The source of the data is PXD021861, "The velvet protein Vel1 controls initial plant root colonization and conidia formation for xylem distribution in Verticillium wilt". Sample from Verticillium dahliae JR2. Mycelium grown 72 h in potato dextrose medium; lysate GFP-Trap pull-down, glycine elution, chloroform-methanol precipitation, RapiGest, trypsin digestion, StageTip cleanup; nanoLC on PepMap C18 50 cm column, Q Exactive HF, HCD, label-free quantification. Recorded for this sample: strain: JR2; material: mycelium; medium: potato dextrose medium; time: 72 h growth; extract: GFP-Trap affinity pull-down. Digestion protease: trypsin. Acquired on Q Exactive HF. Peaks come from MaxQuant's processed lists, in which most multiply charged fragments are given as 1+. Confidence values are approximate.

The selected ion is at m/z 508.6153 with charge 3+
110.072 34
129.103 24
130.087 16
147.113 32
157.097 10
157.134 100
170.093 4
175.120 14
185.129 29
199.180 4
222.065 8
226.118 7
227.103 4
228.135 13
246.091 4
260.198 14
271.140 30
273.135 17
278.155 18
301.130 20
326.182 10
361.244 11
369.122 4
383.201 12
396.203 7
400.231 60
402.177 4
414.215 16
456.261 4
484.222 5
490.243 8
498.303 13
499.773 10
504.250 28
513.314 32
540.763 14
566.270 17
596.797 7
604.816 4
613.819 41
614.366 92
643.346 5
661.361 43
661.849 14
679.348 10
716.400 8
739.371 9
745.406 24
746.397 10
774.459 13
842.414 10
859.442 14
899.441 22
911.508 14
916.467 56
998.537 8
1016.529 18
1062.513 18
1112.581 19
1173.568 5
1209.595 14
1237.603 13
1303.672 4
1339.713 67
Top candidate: ALLNNSHIYHTIK
Reliability: 99%
Not ruled out: -
PTMs: none
Calculated mass: 1522.8256 Da
Precursor error: -1.0 ppm
Explained intensity: 49%
Backbone bonds with an ion: 11 of 12
Protein match: Dihydrolipoyl dehydrogenase (BJF96_g10033, A0A2J8D0L6)
Protein positions: 92-104
Order not shown by the fragments: A1-L2
Peak annotations:
ion	m/z
a2	157.134
y11	1339.713
y5	661.361
y10^2	613.819
Imm-H	110.072
y1	147.113
b2	185.129
y1-H2O	129.103
YH internal	301.130
y9	1112.581
YH-CO internal	273.135
HIY internal	414.215
y1-NH3	130.087
y10-NH3	1209.595
y7	911.508
y2	260.198
y11-NH3^2	661.849
LN internal	228.135
y4	498.303
y6	774.459
y3	361.244
y8^2	499.773
y8	998.537
y5-H2O	643.346
YHT internal	402.177
y10-H2O^2	604.816
y7^2	456.261